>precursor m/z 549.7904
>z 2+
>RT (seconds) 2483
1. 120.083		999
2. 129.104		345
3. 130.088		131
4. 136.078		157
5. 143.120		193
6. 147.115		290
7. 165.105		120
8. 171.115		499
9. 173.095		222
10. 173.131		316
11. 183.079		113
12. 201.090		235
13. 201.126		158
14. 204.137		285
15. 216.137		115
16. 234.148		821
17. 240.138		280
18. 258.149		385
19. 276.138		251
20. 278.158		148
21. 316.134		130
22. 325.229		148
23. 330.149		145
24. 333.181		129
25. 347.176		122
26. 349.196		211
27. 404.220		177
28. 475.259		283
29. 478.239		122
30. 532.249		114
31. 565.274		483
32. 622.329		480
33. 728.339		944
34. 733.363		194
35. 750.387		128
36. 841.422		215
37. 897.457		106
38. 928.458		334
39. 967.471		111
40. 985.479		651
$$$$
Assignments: 147.115 y1 +K, 278.158 y2 +M, 349.196 y3 +A, 478.239 y4 +E, 565.274 y5 +S, 728.339 y6 +Y, 841.422 y7 +L, 928.458 y8 +S, 985.479 y9 +G, 171.115 b2 +LG, 258.149 b3 +S, 129.104 y1-H2O, 130.088 y1-NH3, 967.471 y9-H2O, 240.138 b3-H2O, 143.120 a2, 173.131 SL-CO internal, 201.126 SL internal, 136.078 imm. Y
Call: LGSLYSEAMK 90%
Modifications: none | Mass error: +21.4 ppm | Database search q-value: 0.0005 | Protein match: Proline--tRNA ligase (proS, A0A2X0R1A9) | Position in protein: 414-423 | Observed mass: 1097.566 Da | Order not shown by the fragments: none
Likely co-fragmented peptide: EAFQFAAEGK (2+), giving 201.090 b2, 204.137 y2, 333.181 y3, 404.220 y4, 475.259 y5, 622.329 y6, 750.387 y7, 897.457 y8

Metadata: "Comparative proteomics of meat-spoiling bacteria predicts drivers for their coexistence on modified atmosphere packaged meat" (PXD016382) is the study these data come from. Recorded for this sample: material: bacterial cells; medium: meat simulation medium; time: exponential growth phase. The protease here was trypsin. Peptides were fragmented with HCD and the spectra were recorded on Q Exactive HF-X.